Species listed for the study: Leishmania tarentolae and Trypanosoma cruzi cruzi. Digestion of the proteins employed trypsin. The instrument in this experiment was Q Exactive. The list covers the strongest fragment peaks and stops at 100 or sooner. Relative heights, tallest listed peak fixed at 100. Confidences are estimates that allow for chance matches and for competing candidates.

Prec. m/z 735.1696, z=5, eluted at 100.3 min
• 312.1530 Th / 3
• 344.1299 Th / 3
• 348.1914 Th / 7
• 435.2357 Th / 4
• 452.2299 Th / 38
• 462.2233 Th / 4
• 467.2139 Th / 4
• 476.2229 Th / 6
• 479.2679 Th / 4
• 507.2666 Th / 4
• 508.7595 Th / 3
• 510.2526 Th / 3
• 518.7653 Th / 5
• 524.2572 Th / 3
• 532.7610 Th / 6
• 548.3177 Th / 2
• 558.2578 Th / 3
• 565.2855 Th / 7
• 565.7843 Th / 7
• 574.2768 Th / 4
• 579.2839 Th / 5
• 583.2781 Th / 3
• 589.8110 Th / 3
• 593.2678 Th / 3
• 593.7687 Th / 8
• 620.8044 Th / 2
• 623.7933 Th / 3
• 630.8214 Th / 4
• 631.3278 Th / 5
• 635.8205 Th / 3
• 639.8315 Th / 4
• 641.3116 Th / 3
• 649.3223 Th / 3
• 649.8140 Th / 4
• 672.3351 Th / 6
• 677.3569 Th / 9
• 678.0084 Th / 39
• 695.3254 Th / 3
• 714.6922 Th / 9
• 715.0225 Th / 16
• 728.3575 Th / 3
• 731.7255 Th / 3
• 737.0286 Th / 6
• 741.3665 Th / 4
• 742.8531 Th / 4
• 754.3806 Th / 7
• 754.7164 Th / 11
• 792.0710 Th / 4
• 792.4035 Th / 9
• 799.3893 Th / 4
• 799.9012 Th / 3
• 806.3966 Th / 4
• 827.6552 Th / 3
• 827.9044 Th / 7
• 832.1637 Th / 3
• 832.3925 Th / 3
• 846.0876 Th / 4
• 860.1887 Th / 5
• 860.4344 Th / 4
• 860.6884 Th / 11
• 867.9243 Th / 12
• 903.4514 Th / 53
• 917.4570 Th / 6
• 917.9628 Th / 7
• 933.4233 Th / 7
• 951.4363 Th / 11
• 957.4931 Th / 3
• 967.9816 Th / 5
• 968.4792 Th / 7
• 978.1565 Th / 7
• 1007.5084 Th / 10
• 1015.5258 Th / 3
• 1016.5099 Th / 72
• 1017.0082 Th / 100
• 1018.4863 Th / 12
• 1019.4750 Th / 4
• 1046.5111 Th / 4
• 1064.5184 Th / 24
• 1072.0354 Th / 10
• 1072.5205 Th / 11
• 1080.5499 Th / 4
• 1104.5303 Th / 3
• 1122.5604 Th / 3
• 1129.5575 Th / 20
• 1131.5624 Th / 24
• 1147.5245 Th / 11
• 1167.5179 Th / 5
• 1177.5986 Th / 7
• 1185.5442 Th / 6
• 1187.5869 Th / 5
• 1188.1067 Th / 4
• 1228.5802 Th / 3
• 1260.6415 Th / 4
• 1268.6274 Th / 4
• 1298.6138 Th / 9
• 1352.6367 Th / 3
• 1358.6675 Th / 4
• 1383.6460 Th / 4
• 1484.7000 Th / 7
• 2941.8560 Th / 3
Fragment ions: 677.3569 -> y(6), 806.3966 -> y(7), 903.4514 -> y(8), 452.2299 -> y(8)²⁺, 1018.4863 -> y(9), 1147.5245 -> y(10), 623.7933 -> y(11)²⁺, 1383.6460 -> y(12), 1484.7000 -> y(13), 742.8531 -> y(13)²⁺, 799.3893 -> y(14)²⁺, 867.9243 -> y(15)²⁺, 917.4570 -> y(16)²⁺, 967.9816 -> y(17)²⁺, 1016.5099 -> y(18)²⁺, 678.0084 -> y(18)³⁺, 1080.5499 -> y(19)²⁺, 754.3806 -> y(20)³⁺, 1187.5869 -> y(21)²⁺, 792.0710 -> y(21)³⁺, 348.1914 -> b(3), 741.3665 -> b(6), 1185.5442 -> b(10), 593.2678 -> b(10)²⁺, 1298.6138 -> b(11), 649.8140 -> b(11)²⁺, 1228.5802 -> y(11)-H2O, 1007.5084 -> y(18)-H2O²⁺, 1072.0354 -> y(19)-NH3²⁺, 1122.5604 -> y(20)-NH3²⁺, 476.2229 -> b(8)-H2O²⁺, 1167.5179 -> b(10)-H2O, 860.4344 -> b(15)-H2O²⁺, 344.1299 -> int. PMD, 435.2357 -> int. PTVH, 507.2666 -> int. LQQH, 548.3177 -> int. PTVHI, 558.2578 -> int. PMDTL, 754.7164 -> y(20)³⁺ isotope, 792.4035 -> y(21)³⁺ isotope, 917.9628 -> y(16)²⁺ isotope, 968.4792 -> y(17)²⁺ isotope, 1017.0082 -> y(18)²⁺ isotope
Proposed sequence: AYLQQHPMDTLITQPTVHITHVEDPESGRETK [0.99]
Elemental formula: C159H251N45O53S
Theoretical neutral mass: 3670.8050 Da
Mass error: +1.8 ppm
Matched intensity: 61%
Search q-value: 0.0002
Stretches of unproven order: A1-L3, Q4-H6, P7-T10, S27-K32